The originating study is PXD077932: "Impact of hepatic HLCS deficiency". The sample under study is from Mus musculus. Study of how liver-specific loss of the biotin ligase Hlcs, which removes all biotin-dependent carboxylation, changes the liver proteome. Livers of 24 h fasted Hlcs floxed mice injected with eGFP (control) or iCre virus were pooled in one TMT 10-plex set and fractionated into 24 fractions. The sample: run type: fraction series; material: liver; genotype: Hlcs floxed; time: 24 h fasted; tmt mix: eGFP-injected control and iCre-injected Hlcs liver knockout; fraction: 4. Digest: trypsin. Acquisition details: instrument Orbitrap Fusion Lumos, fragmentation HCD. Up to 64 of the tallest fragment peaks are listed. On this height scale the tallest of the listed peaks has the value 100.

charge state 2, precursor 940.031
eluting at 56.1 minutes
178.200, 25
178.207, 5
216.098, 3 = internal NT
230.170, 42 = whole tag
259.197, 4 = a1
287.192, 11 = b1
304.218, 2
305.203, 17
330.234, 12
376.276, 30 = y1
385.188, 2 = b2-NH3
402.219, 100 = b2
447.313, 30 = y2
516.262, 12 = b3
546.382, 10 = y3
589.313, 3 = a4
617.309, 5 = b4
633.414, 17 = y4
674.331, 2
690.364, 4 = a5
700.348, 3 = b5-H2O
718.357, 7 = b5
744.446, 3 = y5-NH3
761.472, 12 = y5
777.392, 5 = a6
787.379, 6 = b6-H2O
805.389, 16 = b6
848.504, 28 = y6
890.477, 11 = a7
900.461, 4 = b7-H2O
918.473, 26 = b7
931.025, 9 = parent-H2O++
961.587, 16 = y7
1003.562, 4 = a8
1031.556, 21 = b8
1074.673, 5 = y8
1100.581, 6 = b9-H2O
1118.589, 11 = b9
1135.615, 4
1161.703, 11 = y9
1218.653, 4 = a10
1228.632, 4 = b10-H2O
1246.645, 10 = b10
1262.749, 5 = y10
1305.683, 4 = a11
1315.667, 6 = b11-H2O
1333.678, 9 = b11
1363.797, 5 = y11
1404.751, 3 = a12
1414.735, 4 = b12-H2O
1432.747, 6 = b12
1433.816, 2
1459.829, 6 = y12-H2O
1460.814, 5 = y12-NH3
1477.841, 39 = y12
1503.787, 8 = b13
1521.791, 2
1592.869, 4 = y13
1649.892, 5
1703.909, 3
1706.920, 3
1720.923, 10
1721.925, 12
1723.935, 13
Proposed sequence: (+229.16)-GN(+0.98)NTTSLLSQSVAK(+229.16)
Confidence: 0.99
PTMs: a TMT 6/10/11-plex tag on the N-terminus, deamidation on N2 and a TMT 6/10/11-plex tag on K14; Formula: C74[13C]8H141N19[15N]2O28; Intensity explained: 83%; Bond coverage: 13 of 13; Source protein: Cytochrome b-c1 complex subunit 2, mitochondrial (Uqcrc2, Q9DB77); Taxon: Mus musculus; Measured neutral mass: 1878.047 Da; Order taken from the database: none